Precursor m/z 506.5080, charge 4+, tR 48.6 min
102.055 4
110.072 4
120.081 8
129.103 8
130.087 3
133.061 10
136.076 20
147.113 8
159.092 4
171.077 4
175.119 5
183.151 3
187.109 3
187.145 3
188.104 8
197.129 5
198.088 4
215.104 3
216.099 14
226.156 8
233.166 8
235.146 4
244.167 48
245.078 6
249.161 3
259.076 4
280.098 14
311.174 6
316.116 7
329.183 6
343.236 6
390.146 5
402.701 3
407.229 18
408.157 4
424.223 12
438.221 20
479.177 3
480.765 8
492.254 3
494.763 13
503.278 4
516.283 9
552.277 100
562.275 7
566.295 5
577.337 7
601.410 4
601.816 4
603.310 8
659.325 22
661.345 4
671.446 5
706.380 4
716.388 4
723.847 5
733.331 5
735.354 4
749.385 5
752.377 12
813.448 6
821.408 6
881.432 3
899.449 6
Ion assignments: 147.11 is y_1+, 244.17 is y_2+, 343.24 is y_3+, 577.34 is y_5+, 706.38 is y_6+, 821.41 is y_7+, 402.70 is b_6++, 438.22 is b_7++, 494.76 is b_8++, 552.28 is b_9++, 601.82 is b_10++, 659.33 is b_11++, 723.85 is b_12++, 129.10 is y_1-H2O+, 130.09 is y_1-NH3+, 226.16 is y_2-H2O+, 881.43 is b_15-H2O++, 187.11 is internal DV-CO, 197.13 is internal VP, 215.10 is internal DV, 245.08 is internal DE, 316.12 is internal DEA, 479.18 is internal DEAY, 102.06 is imm. E, 120.08 is imm. F, 136.08 is imm. Y
Candidates, best first:
1) RRPC[+57.0215]FSALDVDEAYVPK	99%
Modified residues: carbamidomethylation on C4
Theoretical neutral mass: 2021.9993 Da
Intensity explained: 58%
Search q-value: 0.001
Source protein: Albumin (ALB, A0A6J2DJK1)
Protein's organism: Zalophus californianus
Neutral mass: 2022.003 Da
Order not shown by the fragments: R1-S6, A13-Y14

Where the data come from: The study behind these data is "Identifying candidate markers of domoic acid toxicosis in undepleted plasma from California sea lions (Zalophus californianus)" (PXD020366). Species: Zalophus californianus. The sample: material: plasma, undepleted. For digestion, trypsin was used. Instrument = Orbitrap Fusion Lumos.